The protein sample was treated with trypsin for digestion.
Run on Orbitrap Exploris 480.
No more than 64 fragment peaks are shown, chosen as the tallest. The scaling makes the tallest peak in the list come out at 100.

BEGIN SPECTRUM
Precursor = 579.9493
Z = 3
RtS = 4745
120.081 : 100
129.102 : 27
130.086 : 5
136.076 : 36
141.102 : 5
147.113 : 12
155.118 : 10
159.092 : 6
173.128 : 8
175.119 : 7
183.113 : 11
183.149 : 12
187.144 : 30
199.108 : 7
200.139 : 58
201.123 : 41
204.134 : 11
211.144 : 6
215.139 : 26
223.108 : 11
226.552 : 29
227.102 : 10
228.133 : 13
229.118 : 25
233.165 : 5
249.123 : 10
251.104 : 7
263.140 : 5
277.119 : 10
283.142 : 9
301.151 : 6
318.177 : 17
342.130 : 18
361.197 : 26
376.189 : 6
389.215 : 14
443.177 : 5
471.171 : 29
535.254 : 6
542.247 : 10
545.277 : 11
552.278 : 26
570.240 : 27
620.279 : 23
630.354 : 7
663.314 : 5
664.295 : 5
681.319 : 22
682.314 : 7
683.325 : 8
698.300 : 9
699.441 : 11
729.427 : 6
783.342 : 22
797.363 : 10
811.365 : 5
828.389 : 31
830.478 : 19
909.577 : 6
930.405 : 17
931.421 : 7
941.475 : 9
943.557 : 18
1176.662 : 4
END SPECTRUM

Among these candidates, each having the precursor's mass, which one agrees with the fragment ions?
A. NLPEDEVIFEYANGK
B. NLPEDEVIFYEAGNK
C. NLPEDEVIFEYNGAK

Answer: A, NLPEDEVIFEYANGK.

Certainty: 0.99
Matched peaks: 147.113 = y1, 204.134 = y2, 318.177 = y3, 389.215 = y4, 552.278 = y5, 681.319 = y6, 828.389 = y7, 941.475 = y8, 228.133 = b2, 698.300 = b6, 797.363 = b7, 129.102 = y1-H2O, 130.086 = y1-NH3, 301.151 = y3-NH3, 535.254 = y5-NH3, 663.314 = y6-H2O, 664.295 = y6-NH3, 811.365 = y7-NH3, 200.139 = a2, 342.130 = int PED, 471.171 = int PEDE, 570.240 = int PEDEV, 683.325 = int PEDEVI, 120.081 = F immonium, 136.076 = Y immonium
Another precursor seems to contribute: DLFYSGDWR, charge 2, m/z 579.76; its peaks: 175.119 = y1, 229.118 = b2, 361.197 = y2, 376.189 = b3, 620.279 = y5, 783.342 = y6, 930.405 = y7